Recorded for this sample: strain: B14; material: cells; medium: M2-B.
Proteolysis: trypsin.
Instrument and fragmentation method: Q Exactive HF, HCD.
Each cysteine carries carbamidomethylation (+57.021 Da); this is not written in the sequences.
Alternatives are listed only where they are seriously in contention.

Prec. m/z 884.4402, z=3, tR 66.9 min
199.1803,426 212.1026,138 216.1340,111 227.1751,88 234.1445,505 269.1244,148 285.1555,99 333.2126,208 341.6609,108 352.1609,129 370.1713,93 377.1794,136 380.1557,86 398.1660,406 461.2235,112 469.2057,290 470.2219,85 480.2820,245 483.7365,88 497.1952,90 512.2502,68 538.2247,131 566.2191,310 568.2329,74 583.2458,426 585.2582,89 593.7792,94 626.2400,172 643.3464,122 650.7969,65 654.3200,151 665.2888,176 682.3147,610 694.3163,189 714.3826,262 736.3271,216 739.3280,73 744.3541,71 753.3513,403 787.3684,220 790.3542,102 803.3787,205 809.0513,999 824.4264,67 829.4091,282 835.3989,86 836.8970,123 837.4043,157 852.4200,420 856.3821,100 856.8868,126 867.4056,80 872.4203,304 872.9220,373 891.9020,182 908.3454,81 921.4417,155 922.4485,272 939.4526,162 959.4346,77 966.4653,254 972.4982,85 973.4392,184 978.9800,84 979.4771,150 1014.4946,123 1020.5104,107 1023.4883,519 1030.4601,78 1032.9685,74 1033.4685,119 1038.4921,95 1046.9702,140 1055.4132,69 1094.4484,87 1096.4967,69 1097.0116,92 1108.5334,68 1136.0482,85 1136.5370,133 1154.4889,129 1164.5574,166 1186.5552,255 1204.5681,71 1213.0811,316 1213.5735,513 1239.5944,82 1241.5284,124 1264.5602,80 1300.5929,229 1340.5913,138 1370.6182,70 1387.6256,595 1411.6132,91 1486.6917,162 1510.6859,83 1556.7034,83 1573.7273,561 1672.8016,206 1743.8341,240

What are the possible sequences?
{"IIPGGGEANVAVSVSNYGHDAYFVSK": "99%"}

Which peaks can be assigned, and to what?
- a2, 199.1803
- internal PGG, 212.1026
- y2-H2O, 216.1340
- b2, 227.1751
- y2, 234.1445
- internal PGGG, 269.1244
- internal ANV, 285.1555
- y3, 333.2126
- internal PGGGE, 398.1660
- internal PGGGEA, 469.2057
- y4, 480.2820
- y8^2+, 483.7365
- y9^2+, 512.2502
- y10^2+, 593.7792
- y5, 643.3464
- y11^2+, 650.7969
- y12^2+, 694.3163
- y6, 714.3826
- y14^2+, 787.3684
- y24^3+, 809.0513
- y7, 829.4091
- y15^2+, 836.8970
- y15^2+ isotope, 837.4043
- y16^2+, 872.4203
- y16^2+ isotope, 872.9220
- y8, 966.4653
- y18^2+, 978.9800
- y18^2+ isotope, 979.4771
- y19^2+, 1014.4946
- y9, 1023.4883
- y22^2+, 1136.0482
- y23^2+, 1164.5574
- y10, 1186.5552
- y24-NH3^2+, 1204.5681
- y24^2+, 1213.0811
- y24^2+ isotope, 1213.5735
- y11, 1300.5929
- y12, 1387.6256
- y13, 1486.6917
- y14-NH3, 1556.7034
- y14, 1573.7273
- y15, 1672.8016
- y16, 1743.8341